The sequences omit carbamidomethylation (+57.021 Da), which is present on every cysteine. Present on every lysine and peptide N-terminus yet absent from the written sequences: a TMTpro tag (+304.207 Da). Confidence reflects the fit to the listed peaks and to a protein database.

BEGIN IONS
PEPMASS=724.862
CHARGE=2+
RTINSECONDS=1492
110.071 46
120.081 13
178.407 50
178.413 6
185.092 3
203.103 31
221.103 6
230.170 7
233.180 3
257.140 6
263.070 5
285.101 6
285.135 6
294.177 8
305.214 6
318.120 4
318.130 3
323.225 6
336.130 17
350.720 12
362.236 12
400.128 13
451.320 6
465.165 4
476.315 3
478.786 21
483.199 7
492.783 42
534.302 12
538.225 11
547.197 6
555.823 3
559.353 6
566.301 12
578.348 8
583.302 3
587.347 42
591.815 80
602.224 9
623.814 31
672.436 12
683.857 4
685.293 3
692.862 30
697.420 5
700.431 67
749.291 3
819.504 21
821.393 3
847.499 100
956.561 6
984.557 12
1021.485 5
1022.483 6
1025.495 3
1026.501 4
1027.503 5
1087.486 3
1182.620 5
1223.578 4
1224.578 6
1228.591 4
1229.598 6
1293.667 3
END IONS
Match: GPQLFHM(ox)DPS
Probability correct: 99%
PTMs: oxidation on M7
Molecular formula: C58[13C]7H98N14[15N]2O19S
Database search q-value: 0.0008
Cleavage: one end was not made by the enzyme
Order not shown by the fragments: P2-Q3, P9-S10
Fragment matches: H immonium 110.071; F immonium 120.081; y2-H2O 185.092; y2 203.103; int(FH-CO) 257.140; int(M(ox)D) 263.070; int(HM(ox)) 285.101; int(FH) 285.135; intact tag 305.214; y3 318.130; b1 362.236; int(HM(ox)D) 400.128; y4 465.165; b6^2 492.783; y5-CH4SO 538.225; int(FHM(ox)D) 547.197; a3 559.353; b7^2 566.301; b3 587.347; y5 602.224; b8^2 623.814; a4 672.436; y6-CH4SO 685.293; prec-CH4SO^2 692.862; b4 700.431; y6 749.291; a5 819.504; b5 847.499; a6 956.561; b6 984.557; y9 1087.486; b8-CH4SO 1182.620; b8-NH3 1229.598

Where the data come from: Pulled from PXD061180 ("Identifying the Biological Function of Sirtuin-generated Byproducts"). The sample is from Homo sapiens. Recorded for this sample: strain: HCT116; material: cell lysate; extract: soluble fraction after 48-58 °C heat gradient; multiplexed treatments: water control, O-acetyl-ADP-ribose, ADP-ribose, nicotinamide, NAD, AMP (1 mM each). Enzyme: trypsin. The instrument was Orbitrap Fusion Lumos, and the fragmentation method was HCD.